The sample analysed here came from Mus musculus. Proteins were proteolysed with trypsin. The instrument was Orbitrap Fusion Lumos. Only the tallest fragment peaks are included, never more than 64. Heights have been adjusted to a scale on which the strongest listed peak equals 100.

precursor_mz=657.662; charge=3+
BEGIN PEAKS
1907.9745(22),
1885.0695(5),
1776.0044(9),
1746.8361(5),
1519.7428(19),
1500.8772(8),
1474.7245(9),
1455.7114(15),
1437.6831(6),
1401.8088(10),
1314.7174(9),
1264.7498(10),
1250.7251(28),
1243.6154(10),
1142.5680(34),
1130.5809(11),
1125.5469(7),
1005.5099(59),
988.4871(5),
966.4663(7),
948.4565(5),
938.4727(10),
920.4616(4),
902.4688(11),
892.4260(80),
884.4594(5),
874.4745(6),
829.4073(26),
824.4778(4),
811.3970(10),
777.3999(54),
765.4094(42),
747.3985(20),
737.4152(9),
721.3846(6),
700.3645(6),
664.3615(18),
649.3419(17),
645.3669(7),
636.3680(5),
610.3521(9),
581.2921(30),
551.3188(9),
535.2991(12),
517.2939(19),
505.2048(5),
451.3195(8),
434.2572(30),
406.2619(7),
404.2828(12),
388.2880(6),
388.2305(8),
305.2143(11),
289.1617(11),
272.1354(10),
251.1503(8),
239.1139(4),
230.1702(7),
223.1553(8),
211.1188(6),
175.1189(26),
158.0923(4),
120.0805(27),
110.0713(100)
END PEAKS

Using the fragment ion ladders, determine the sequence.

Precursor record: m/z 657.662 | charge 3+ | neutral mass 1969.964 Da.

y ladder from the C-terminus, baseline water + proton = 19.018:
y1 175.1189: +156.1011 = R
y2 289.1617: +114.0428 = N
y3 388.2305: +99.0688 = V
y4 535.2991: +147.0686 = F
y5 649.3419: +114.0428 = N
y6 777.3999: +128.0580 = Q
y7 892.4260: +115.0261 = D
y8 1005.5099: +113.0839 = L/I
y9 1142.5680: +137.0581 = H
y10 1243.6154: +101.0474 = T
MH+ minus the last y ion: 727.36 = a gap that this step does not resolve

Here is the b series, read from the N-terminus and starting from a proton (1.007):
b1 434.2572: +433.2499 = E with the terminal +304.21
b2 581.2921: +147.0349 = M(+15.99)
b4 829.4073: +248.1152 = a gap that fits F + T (order open)
b5 966.4663: +137.0590 = H

b 581.2921 plus y 1243.6154 differs from the neutral mass plus two protons by 147.07 = F

For the matched peptide, [TMTpro]-EM[Oxidation]FTHLDQNFVNR, the calculated mass is 1969.964 Da. The mass differences alone cannot distinguish L from I.

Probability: 99%
Annotated peaks: immonium H = 110.0713; y7 = 892.4260; y8 = 1005.5099; y6 = 777.3999; b4-CH4SO = 765.4094; y9 = 1142.5680; b1 = 434.2572; b2 = 581.2921; immonium F = 120.0805; y1 = 175.1189; b4 = 829.4073; b10-CH4SO = 1519.7428; b2-CH4SO = 517.2939; b3-CH4SO = 664.3615; y5 = 649.3419; y4 = 535.2991; b5-CH4SO = 902.4688; tag ion = 305.2143; y2 = 289.1617; b7-CH4SO = 1130.5809; a5 = 938.4727; b4-H2O = 811.3970; y10 = 1243.6154; y2-NH3 = 272.1354; internal-HL-CO = 223.1553; internal-HL = 251.1503; y3 = 388.2305; a1 = 406.2619; y9-NH3 = 1125.5469; b5 = 966.4663; internal-TH-CO = 211.1188; a3 = 700.3645; y8-NH3 = 988.4871; b5-H2O = 948.4565; internal-DQNF = 505.2048; y1-NH3 = 158.0923; internal-TH = 239.1139